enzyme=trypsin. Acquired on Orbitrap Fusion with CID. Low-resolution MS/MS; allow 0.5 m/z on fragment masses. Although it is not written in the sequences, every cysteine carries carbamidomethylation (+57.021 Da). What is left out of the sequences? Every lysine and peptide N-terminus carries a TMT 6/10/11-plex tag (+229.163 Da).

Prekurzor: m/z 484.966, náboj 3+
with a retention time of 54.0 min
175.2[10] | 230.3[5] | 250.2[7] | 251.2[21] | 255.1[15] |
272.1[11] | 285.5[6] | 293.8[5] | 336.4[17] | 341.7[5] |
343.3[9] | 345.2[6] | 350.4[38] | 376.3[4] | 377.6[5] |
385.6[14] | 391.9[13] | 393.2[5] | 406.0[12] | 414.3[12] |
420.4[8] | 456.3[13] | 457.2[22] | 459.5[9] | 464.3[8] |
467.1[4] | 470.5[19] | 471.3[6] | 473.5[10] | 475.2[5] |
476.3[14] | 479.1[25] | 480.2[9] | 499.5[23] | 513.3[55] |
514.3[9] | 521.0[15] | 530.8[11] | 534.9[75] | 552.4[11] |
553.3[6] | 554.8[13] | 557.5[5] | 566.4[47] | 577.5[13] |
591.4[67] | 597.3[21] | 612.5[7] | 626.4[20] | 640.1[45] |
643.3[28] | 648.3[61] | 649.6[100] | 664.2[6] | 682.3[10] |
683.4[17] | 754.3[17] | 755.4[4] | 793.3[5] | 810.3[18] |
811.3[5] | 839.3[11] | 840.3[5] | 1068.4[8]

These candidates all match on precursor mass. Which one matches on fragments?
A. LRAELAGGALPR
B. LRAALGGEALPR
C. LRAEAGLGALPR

C, LRAEAGLGALPR. b and y ions that find a matching peak: 17 for A, 17 for B and 20 for C.

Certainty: 0.99
Peak assignments: y1 = 175.2; b2^2+ = 250.2; y2-17 = 255.1; y2 = 272.1; b1 = 343.3; b4^2+ = 350.4; y8^2+ = 377.6; b6^2+ = 414.3; y4 = 456.3; prec-18^3+ = 479.1; b8^2+ or b2 = 499.5; y5 = 513.3; y5 iso1 = 514.3; b9^2+ = 534.9; b3-18 = 552.4; b10^2+ = 591.4; y6 = 626.4; b11^2+ = 640.1; b4-17 = 682.3; y7 = 683.4; y8 = 754.3; y8 iso1 = 755.4